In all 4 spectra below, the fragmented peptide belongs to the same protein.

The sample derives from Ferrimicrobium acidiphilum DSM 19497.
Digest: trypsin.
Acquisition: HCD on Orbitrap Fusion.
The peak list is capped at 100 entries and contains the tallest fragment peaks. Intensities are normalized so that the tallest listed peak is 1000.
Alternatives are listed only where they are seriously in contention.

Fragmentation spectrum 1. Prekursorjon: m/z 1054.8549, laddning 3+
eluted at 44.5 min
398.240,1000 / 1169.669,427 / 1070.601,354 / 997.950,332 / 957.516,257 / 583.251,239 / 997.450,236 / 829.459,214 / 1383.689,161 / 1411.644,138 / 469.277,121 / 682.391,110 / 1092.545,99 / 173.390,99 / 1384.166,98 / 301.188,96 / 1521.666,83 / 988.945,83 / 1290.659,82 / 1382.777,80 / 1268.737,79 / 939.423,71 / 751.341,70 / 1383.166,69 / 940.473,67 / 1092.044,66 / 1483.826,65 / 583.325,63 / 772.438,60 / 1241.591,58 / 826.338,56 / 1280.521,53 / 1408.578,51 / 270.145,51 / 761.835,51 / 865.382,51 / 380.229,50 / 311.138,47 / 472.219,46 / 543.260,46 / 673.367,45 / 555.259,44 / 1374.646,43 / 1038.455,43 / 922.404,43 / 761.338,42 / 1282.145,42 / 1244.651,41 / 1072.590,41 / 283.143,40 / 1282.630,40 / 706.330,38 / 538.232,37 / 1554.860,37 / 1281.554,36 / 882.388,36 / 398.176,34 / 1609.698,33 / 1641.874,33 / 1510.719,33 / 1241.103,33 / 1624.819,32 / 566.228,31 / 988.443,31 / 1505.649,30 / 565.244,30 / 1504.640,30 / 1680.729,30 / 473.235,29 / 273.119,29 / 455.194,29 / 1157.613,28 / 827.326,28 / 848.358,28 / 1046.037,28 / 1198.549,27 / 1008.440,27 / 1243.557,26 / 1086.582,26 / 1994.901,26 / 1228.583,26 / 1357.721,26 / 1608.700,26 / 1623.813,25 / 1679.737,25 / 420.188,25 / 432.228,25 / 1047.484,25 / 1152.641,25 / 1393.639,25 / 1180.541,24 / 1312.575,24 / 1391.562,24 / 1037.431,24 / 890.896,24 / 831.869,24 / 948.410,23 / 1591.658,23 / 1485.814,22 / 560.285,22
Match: FYSGQPANGN[+0.9840]GGEQLSATNVVIQFVNAPPGK
Confidence: 95%
Matched peaks:
mz,ion
301.188,y3
398.240,y4
469.277,y5
583.325,y6
682.391,y7
829.459,y8
957.516,y9
1070.601,y10
1169.669,y11
1268.737,y12
1382.777,y13
1483.826,y14
1554.860,y15
1290.659,y26^2+
311.138,b2
398.176,b3
455.194,b4
583.251,b5
751.341,b7
865.382,b8
922.404,b9
1037.431,b10
1280.521,b13
1408.578,b14
1521.666,b15
1608.700,b16
1679.737,b17
380.229,y4-H2O
1152.641,y11-NH3
1282.145,y26-NH3^2+
565.244,b5-H2O
566.228,b5-NH3
848.358,b8-NH3
1391.562,b14-NH3
1504.640,b15-NH3
1591.658,b16-NH3
283.143,a2
555.259,a5
273.119,internal-SGQ
432.228,internal-FVNA
1505.649,b15-NH3 13C
1609.698,b16 13C
1680.729,b17 13C

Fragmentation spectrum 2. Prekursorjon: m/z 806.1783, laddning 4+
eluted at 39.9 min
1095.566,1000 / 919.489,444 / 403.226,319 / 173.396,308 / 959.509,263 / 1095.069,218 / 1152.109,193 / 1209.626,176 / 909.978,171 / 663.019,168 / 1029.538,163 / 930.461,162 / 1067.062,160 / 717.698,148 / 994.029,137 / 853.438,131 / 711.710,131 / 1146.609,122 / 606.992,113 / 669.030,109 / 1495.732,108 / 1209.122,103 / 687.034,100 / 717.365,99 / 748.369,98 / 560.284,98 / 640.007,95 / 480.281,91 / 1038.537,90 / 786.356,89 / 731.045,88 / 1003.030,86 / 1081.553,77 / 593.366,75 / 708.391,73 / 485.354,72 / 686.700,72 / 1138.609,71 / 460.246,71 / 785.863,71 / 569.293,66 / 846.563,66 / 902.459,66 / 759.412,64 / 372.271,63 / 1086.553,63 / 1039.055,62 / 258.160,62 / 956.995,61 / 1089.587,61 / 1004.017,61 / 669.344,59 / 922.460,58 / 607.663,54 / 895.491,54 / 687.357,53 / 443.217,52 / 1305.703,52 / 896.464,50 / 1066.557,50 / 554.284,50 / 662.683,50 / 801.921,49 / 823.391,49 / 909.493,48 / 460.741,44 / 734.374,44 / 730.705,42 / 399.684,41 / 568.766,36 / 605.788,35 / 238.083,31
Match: WVDWHVVHQ[+0.9840]LGHPILVSAGGINPDIYAVK
Confidence: 90%
Matched peaks:
mz,ion
480.281,y4
593.366,y5
708.391,y6
403.226,y7^2+
919.489,y8
460.246,y8^2+
1089.587,y10
1146.609,y11
823.391,b6
922.460,b7
1495.732,b12
748.369,b12^2+
853.438,b14^2+
569.293,b14^3+
909.978,b15^2+
606.992,b15^3+
959.509,b16^2+
640.007,b16^3+
1003.030,b17^2+
669.030,b17^3+
1038.537,b18^2+
1067.062,b19^2+
711.710,b19^3+
1095.566,b20^2+
730.705,b20^3+
1152.109,b21^2+
1209.122,b22^2+
902.459,y8-NH3
994.029,b17-H2O^2+
1029.538,b18-H2O^2+
1086.553,b20-H2O^2+
258.160,a2
801.921,p-NH3^4+
731.045,b20^3+ 13C
1209.626,b22^2+ 13C

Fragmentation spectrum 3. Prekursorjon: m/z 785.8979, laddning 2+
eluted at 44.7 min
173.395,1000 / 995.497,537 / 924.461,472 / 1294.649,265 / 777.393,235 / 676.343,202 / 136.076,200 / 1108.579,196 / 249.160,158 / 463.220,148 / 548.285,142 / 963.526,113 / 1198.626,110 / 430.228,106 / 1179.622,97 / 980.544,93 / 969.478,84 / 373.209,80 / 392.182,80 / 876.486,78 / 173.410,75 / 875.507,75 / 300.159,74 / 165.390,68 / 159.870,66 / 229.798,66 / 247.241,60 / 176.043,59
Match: YIDALAFTGAPFER
Confidence: 99%
Matched peaks:
mz,ion
548.285,y4
676.343,y6
777.393,y7
924.461,y8
995.497,y9
1108.579,y10
1179.622,y11
1294.649,y12
392.182,b3
463.220,b4
249.160,a2
300.159,internal-IDA
136.076,immonium Y

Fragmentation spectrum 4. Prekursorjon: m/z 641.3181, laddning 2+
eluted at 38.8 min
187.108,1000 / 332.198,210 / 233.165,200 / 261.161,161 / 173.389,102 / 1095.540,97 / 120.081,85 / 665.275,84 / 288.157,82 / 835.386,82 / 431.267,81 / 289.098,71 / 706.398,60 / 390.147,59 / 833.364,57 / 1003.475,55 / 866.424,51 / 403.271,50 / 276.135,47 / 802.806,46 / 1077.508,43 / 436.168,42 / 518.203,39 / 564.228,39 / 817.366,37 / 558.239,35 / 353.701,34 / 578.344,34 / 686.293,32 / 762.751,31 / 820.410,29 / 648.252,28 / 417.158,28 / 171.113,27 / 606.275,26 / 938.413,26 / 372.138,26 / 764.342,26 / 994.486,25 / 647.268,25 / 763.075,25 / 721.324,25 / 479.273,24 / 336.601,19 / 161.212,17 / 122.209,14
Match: FIAVFQC[+57.0215]QTPA
Confidence: 99%
Matched peaks:
mz,ion
187.108,y2
288.157,y3
261.161,b2
332.198,b3
431.267,b4
578.344,b5
706.398,b6
866.424,b7
994.486,b8
1095.540,b9
558.239,y5-H2O
686.293,y6-H2O
833.364,y7-H2O
1003.475,y9-H2O
1077.508,b9-H2O
233.165,a2
403.271,a4
171.113,internal-AV
276.135,internal-FQ
289.098,internal-QC[+57.0215]
372.138,internal-C[+57.0215]QT-H2O
390.147,internal-C[+57.0215]QT
417.158,internal-QC[+57.0215]Q
436.168,internal-FQC[+57.0215]
518.203,internal-QC[+57.0215]QT
564.228,internal-FQC[+57.0215]Q
120.081,immonium F

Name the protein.
Putative lipoprotein YerB (yerB, A0A0D8FX20).

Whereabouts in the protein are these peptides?
FIAVFQCQTPA (130-140), WVDWHVVHQLGHPILVSAGGINPDIYAVK (150-178), YIDALAFTGAPFER (185-198), FYSGQPANGNGGEQLSATNVVIQFVNAPPGK (269-299).

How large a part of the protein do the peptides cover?
Covered: 85 of 376 residues = 23%.